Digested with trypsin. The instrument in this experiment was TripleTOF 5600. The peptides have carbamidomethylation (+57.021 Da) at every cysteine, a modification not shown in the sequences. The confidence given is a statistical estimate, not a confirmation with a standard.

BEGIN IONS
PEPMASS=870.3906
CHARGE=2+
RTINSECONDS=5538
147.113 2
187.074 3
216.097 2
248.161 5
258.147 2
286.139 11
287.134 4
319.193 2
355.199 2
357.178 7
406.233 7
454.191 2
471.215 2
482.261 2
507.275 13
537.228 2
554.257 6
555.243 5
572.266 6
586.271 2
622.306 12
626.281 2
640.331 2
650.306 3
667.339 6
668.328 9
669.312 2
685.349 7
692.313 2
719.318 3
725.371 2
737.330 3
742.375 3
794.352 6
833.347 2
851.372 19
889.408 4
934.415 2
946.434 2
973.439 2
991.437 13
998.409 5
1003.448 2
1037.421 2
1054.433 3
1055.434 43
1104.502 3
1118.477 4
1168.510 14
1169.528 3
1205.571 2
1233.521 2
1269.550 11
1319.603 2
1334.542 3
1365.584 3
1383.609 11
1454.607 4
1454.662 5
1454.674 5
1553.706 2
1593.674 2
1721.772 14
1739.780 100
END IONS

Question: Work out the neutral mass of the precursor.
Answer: 1738.767 Da, which is the difference m/z − 1.00728 multiplied by 2.

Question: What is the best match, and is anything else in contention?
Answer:
#1 DAVANTLGM(ox)GGDN(deam)TSATK (99%)

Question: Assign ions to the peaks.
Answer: y1 at 147.113; b2 at 187.074; NT internal at 216.097; y2 at 248.161; a3 at 258.147; b3 at 286.139; ANT internal at 287.134; y3 at 319.193; b4 at 357.178; y4 at 406.233; b5-NH3 at 454.191; b5 at 471.215; y5 at 507.275; b6-H2O at 554.257; b6-NH3 at 555.243; b6 at 572.266; y6 at 622.306; y13-H2O²⁺ at 626.281; b7-H2O at 667.339; b7-NH3 at 668.328; b7 at 685.349; y14²⁺ at 692.313; y7-H2O at 719.318; y7 at 737.330; b8 at 742.375; y8 at 794.352; y9-H2O at 833.347; y9 at 851.372; b9 at 889.408; y10-CH4SO at 934.415; b10 at 946.434; y11-CH4SO at 991.437; y10 at 998.409; b11 at 1003.448; y11-H2O at 1037.421; y11 at 1055.434; b12 at 1118.477; y12 at 1168.510; y13-CH4SO at 1205.571; b13 at 1233.521; y13 at 1269.550; y14-CH4SO at 1319.603; b14 at 1334.542; y14-H2O at 1365.584; y14 at 1383.609; y15 at 1454.662; y16 at 1553.706; b17 at 1593.674; prec at 1739.780

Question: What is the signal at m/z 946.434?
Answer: m/z 946.434 is due to b10, that is, the first 10 residues (DAVANTLGMG), charge 1+.